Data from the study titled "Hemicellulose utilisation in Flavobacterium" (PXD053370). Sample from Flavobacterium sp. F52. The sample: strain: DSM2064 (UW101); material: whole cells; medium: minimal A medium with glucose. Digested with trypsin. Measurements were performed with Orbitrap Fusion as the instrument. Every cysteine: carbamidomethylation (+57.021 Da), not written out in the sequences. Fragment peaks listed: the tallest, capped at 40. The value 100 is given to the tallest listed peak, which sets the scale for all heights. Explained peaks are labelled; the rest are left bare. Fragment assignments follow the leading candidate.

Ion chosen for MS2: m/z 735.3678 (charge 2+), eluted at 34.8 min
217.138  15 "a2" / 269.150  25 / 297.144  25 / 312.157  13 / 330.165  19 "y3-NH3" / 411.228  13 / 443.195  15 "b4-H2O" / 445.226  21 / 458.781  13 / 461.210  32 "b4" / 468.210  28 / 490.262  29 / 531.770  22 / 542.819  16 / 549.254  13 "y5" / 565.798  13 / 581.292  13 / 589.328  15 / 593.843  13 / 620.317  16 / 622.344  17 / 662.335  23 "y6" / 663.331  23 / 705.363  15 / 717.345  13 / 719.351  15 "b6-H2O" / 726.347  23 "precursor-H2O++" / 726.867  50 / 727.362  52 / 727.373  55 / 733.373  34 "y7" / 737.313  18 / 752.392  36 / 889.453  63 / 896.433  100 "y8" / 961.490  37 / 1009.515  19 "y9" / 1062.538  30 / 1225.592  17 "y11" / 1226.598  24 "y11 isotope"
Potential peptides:
1. MLSEIYALDSAEK (0.90)
Monoisotopic mass: 1468.7119 Da; Explained intensity: 34%; From protein: Hydroxymethylglutaryl-CoA synthase (NU08_1661, A0A444W0K5); Observed mass: 1468.721 Da; Order not fixed by the main ion series: M1-L2, S3-E4, D9-K13